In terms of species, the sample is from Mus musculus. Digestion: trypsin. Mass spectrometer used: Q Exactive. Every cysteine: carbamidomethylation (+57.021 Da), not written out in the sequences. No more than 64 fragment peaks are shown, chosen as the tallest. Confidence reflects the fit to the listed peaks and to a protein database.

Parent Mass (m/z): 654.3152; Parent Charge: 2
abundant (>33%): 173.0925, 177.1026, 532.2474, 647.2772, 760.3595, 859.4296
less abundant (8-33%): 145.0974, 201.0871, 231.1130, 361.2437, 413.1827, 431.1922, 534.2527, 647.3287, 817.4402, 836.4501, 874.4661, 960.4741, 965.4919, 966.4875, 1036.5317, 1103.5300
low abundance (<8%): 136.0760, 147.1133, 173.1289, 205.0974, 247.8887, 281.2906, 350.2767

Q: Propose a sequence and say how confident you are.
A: EAFTVIDQNRD - very strong

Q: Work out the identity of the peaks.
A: 173.0925 [a2]; 201.0871 [b2]; 431.1922 [b4-H2O]; 532.2474 [y4]; 647.2772 [y5]; 760.3595 [y6]; 859.4296 [y7]; 960.4741 [y8]

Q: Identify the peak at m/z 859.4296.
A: m/z: 859.4296 | Ion: y7 | Description: the last 7 residues (VIDQNRD), charge 1+

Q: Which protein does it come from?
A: Myosin regulatory light chain 11 (Myl11, P97457), residues 32 to 42; number of other genes with the same peptide: 1.